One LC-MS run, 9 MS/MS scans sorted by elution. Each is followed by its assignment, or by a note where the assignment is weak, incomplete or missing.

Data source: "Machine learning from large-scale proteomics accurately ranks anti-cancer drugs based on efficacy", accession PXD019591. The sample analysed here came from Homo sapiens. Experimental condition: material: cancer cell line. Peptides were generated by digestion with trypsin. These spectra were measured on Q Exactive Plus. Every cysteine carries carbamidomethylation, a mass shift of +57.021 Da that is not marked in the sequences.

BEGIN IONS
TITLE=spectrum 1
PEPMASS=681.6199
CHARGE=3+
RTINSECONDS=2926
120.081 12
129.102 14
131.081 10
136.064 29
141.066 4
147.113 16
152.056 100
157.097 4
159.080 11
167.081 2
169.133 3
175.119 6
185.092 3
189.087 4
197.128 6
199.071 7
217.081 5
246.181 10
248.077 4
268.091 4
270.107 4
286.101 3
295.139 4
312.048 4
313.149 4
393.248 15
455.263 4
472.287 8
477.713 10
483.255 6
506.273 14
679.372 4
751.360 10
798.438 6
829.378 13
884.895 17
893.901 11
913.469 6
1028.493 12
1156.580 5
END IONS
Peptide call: ASES[+79.9663]SSEEKDDYEIFVK
Posterior probability: 0.50
Other candidates: ASESS[+79.9663]SEEKDDYEIFVK (confidence 0.40); ASESSS[+79.9663]EEKDDYEIFVK (confidence 0.05)
Peak annotations, taking the likeliest candidate:
120.08: F immonium
129.10: y1-H2O
131.08: a2
141.07: b2-H2O
147.11: y1
197.13: y3 2+
246.18: y2
270.11: b3-H2O
393.25: y3
751.36: y12 2+
798.44: y6
829.38: y14-H3PO4 2+
893.90: y15-H3PO4 2+
913.47: y7
1028.49: y8
1156.58: y9

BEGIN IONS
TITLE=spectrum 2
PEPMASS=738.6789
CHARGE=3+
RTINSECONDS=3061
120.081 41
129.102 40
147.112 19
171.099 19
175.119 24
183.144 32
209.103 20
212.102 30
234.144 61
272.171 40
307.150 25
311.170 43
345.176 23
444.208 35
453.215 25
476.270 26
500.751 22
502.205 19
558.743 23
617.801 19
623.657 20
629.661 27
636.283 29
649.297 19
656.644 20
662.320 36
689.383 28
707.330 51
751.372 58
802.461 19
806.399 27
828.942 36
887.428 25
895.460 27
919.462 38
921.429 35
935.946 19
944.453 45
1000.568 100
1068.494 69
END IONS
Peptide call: LPNNS[+79.9663]SRPST[+79.9663]PTINVLESK
Posterior probability: 0.30
Other candidates: LPNNSS[+79.9663]RPST[+79.9663]PTINVLESK (confidence 0.25); LPNNS[+79.9663]SRPS[+79.9663]TPTINVLESK (confidence 0.10); LPNNSS[+79.9663]RPS[+79.9663]TPTINVLESK (confidence 0.10); something unlisted (confidence 0.25)
Peak annotations, taking the likeliest candidate:
129.10: y1-H2O
147.11: y1
234.14: y2
345.18: y3-H2O
476.27: y4
558.74: b10-H3PO4 2+
689.38: y6
802.46: y7
1000.57: y9

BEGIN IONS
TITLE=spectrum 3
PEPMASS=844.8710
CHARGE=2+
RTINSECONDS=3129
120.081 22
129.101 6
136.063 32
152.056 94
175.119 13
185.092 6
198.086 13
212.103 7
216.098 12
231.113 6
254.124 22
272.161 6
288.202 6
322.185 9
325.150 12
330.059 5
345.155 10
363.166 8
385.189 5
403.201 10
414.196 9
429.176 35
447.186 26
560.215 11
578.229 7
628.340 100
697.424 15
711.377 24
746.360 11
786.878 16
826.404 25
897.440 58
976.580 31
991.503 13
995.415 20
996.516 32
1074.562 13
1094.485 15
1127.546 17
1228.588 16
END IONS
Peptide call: QSFTMVADT[+79.9663]PENLR
Posterior probability: 0.99
Elemental formula: C68H110N19O27PS | Monoisotopic mass: 1687.7277 Da | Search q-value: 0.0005
Peak annotations:
120.08: F immonium
175.12: y1
198.09: b2-H2O
216.10: b2
288.20: y2
345.16: b3-H2O
363.17: b3
403.20: int(TMVA)
447.19: b4-NH3
578.23: b5-NH3
628.34: y5
711.38: y6-H3PO4
826.40: y7-H3PO4
897.44: y8-H3PO4
995.42: y8
996.52: y9-H3PO4
1094.49: y9
1127.55: y10-H3PO4
1228.59: y11-H3PO4

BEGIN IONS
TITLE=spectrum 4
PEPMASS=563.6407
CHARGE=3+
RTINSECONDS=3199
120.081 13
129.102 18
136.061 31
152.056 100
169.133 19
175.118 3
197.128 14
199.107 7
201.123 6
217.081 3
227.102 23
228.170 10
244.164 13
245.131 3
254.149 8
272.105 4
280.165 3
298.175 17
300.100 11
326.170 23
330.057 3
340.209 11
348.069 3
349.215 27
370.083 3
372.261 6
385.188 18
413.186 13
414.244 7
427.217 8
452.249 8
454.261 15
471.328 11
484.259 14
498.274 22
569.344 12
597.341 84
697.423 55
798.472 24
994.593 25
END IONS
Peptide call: LS[+79.9663]AMLVPVTPEVKPK
Posterior probability: 0.99
Elemental formula: C74H130N17O23PS | Monoisotopic mass: 1687.8984 Da | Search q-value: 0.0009
Peak annotations:
129.10: y1-H2O
169.13: int(VP-CO)
197.13: int(VP)
199.11: int(TP)
201.12: int(VT)
227.10: int(PE)
228.17: int(VK)
244.16: y2
245.13: int(ML)
254.15: b3-H3PO4
280.17: int(PVT-H2O)
298.18: int(PVT)
326.17: int(PEV)
340.21: y6-H2O 2+
349.22: y6 2+
370.08: int(S[+79.9663]AM)
372.26: y3
385.19: b4-H3PO4
427.22: int(VTPE)
471.33: y4
498.27: b5-H3PO4
597.34: b6-H3PO4
697.42: y6
798.47: y7
994.59: y9

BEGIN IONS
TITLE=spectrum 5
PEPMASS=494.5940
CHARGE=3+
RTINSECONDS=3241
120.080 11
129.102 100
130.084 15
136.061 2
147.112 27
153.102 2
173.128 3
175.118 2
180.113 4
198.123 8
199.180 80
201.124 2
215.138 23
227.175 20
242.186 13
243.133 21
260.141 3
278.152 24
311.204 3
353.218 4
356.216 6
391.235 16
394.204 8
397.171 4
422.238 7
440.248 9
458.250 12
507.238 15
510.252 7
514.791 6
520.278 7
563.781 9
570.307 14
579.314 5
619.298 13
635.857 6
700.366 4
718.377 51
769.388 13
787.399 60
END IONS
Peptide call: LLELKS[+79.9663]PTELMK
Posterior probability: 0.99
Elemental formula: C63H113N14O22PS | Monoisotopic mass: 1480.7612 Da | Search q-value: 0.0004
Peak annotations:
129.10: y1-H2O
130.08: y1-NH3
147.11: y1
199.18: a2
215.14: int(LE-CO)
227.18: b2
242.19: int(LK)
243.13: int(LE)
260.14: y2-H2O
278.15: y2
356.22: b3
391.24: y3
394.20: y7-H3PO4 2+
458.25: y8-H3PO4 2+
507.24: y8 2+
514.79: y9-H3PO4 2+
520.28: y4
563.78: y9 2+
579.31: y10-H3PO4 2+
619.30: y10-H2O 2+
635.86: y11-H3PO4 2+
700.37: y6-H2O
718.38: y6
787.40: y7-H3PO4

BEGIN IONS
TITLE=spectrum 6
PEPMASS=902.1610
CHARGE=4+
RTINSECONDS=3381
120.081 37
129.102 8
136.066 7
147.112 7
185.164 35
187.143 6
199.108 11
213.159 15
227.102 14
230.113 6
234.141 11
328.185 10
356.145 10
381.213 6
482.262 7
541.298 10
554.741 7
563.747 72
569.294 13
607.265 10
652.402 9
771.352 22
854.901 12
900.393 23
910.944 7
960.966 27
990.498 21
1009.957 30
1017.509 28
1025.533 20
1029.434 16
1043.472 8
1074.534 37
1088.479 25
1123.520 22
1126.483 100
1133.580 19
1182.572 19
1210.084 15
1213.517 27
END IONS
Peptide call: LVDVS[+79.9663]PDRGS[+79.9663]PPSRVPQALNFSPEESDSTFSK
Posterior probability: 0.90
Other candidates: LVDVS[+79.9663]PDRGSPPS[+79.9663]RVPQALNFSPEESDSTFSK (confidence 0.05)
Elemental formula: C149H235N41O59P2 | Monoisotopic mass: 3604.6124 Da | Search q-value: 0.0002
Peak annotations, taking the likeliest candidate:
120.08: F immonium
129.10: y1-H2O
147.11: y1
185.16: a2
199.11: int(PE-CO)
213.16: b2
227.10: int(PE)
234.14: y2
328.19: b3
356.15: int(PEE)
381.21: y3
482.26: y4
554.74: y10-H2O 2+
563.75: y10 2+
569.29: y5
607.27: y11 2+
771.35: y7
900.39: y8
960.97: b18-H3PO4 2+
1009.96: b18 2+
1017.51: b19-H3PO4 2+
1029.43: y9
1074.53: b20-H3PO4 2+
1088.48: b10-H3PO4
1123.52: b20 2+
1126.48: y10
1213.52: y11

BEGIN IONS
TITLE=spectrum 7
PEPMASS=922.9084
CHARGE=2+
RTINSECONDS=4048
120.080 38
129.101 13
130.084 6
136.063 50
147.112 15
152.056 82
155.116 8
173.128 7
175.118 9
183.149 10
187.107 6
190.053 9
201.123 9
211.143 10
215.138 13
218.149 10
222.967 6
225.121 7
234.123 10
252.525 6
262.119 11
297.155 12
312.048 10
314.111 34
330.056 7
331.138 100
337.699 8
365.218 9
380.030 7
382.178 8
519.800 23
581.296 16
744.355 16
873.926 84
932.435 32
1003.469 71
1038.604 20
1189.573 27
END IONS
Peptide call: NFS[+79.9663]INSVASTYSEFAK
Posterior probability: 0.98
Elemental formula: C79H118N19O30P | Monoisotopic mass: 1843.8030 Da | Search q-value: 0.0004
Peak annotations:
120.08: F immonium
129.10: y1-H2O
130.08: y1-NH3
147.11: y1
187.11: int(SV)
201.12: y2-NH3
218.15: y2
234.12: a2
262.12: b2
331.14: b3-H3PO4
365.22: y3
581.30: y5
744.36: y6
873.93: precursor-H3PO4 2+
932.44: y8
1003.47: y9
1189.57: y11

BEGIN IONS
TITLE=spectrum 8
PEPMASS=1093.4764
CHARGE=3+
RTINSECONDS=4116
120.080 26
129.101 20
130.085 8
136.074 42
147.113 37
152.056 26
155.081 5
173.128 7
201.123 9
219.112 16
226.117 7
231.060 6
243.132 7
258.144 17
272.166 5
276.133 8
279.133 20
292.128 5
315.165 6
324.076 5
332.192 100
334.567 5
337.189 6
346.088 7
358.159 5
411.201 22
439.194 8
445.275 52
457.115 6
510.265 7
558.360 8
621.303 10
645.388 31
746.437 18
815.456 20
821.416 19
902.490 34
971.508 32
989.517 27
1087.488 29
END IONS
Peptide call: FAGYVTSIAATELEDDDDDYSSS[+79.9663]TSLLGQK
Posterior probability: 0.75
Other candidates: FAGYVTSIAATELEDDDDDYSS[+79.9663]STSLLGQK (confidence 0.10); something unlisted (confidence 0.15)
Peak annotations, taking the likeliest candidate:
120.08: F immonium
129.10: y1-H2O
130.09: y1-NH3
136.07: Y immonium
147.11: y1
173.13: int(VT-CO)
201.12: int(VT)
219.11: b2
231.06: int(DD)
243.13: int(EL)
258.14: y2-NH3
276.13: b3
292.13: int(AGY)
315.17: y3-NH3
332.19: y3
346.09: int(DDD)
358.16: int(LED)
411.20: a4
439.19: b4
445.28: y4
558.36: y5
621.30: b6-H2O
645.39: y6
746.44: y7
815.46: y8-H3PO4
821.42: b8-H2O
902.49: y9-H3PO4
989.52: y10-H3PO4
1087.49: y10

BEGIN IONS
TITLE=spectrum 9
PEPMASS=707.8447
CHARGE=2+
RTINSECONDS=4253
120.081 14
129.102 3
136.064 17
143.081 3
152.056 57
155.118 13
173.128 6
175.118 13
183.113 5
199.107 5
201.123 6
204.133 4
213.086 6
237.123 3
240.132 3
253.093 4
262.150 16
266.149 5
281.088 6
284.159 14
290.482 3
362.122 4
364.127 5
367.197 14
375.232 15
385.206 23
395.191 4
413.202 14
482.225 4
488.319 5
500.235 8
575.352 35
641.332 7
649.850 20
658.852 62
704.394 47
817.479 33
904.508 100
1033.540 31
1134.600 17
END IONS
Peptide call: S[+79.9663]LTESLESILSR
Posterior probability: 0.99
Elemental formula: C56H100N15O25P | Monoisotopic mass: 1413.6752 Da | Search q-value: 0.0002
Peak annotations:
173.13: int(SL-CO)
175.12: y1
183.11: b2-H3PO4
201.12: int(SL)
253.09: a2
262.15: y2
281.09: b2
284.16: b3-H3PO4
364.13: b3-H2O
375.23: y3
413.20: b4-H3PO4
488.32: y4
500.24: b5-H3PO4
575.35: y5
658.85: precursor-H3PO4 2+
704.39: y6
817.48: y7
904.51: y8
1033.54: y9
1134.60: y10